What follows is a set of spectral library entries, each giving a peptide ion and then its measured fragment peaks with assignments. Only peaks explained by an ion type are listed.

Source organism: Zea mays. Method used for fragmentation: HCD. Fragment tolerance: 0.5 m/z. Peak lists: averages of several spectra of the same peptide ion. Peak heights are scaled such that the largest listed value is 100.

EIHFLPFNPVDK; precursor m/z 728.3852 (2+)
362.27 / 68 <b3-H2O>
458.36 / 95 <y4>
459.32 / 18 <y4 M+1>
499.49 / 15 <a4>
510.36 / 13 <b4-NH3>
527.34 / 42 <b4>
528.34 / 12 <b4 M+1>
555.38 / 11 <y5-NH3>
572.41 / 16 <y5>
607.60 / 35 <y10^2>
622.45 / 29 <b5-H2O>
640.45 / 32 <b5>
816.53 / 100 <y7>
817.51 / 36 <y7 M+1>
929.62 / 46 <y8>
930.60 / 19 <y8 M+1>
998.61 / 16 <b8>
999.60 / 8 <b8 M+1>
1076.67 / 32 <y9>
Match confidence: 0.99

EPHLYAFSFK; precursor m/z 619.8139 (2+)
276.27 / 8 <y2-H2O>
294.23 / 35 <y2>
459.31 / 41 <b4-H2O>
477.32 / 4 <b4>
528.37 / 22 <y4>
611.04 / 79 <precursor-H2O^2>
622.41 / 40 <b5-H2O>
693.44 / 43 <b6-H2O>
762.49 / 100 <y6>
763.46 / 27 <y6 M+1>
840.51 / 16 <b7-H2O>
875.56 / 70 <y7>
928.54 / 4 <b8-NH3>
1012.61 / 25 <y8>
Match confidence: 0.99